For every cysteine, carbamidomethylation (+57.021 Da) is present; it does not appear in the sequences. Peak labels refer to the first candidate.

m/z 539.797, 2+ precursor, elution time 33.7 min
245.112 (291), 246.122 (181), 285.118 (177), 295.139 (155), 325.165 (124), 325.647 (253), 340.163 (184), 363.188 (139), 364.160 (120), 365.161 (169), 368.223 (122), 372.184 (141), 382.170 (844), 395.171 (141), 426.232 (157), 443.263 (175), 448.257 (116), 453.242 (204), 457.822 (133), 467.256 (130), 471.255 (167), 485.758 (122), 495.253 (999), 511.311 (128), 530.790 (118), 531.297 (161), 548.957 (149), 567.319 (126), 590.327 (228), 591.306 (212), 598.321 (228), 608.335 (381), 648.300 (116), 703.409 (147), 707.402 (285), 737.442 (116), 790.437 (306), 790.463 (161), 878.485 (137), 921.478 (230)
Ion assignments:
mz,ion
285.118,y2
364.160,y3-H2O
372.184,b4
382.170,y3
453.242,b5-H2O
471.255,b5
495.253,y4
530.790,parent-H2O(2+)
567.319,b6-NH3
590.327,y5-H2O
608.335,y5
707.402,y6
Likeliest peptide: SLGNVIIPHE
Conf.: 0.99
PTMs: none
Chemical formula: C48H79N13O15
Bonds covered: 5 of 9
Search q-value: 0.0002
From protein: Cysteine--tRNA ligase (cysS, B8GZS3)
Species: Caulobacter vibrioides
Residues the ladder does not order: S1-N4, H9-E10

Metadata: Sample species: Caulobacter vibrioides NA1000. Sample details: strain: NA1000; medium: PYE. Cleavage enzyme: trypsin. The measurements were made on timsTOF Pro.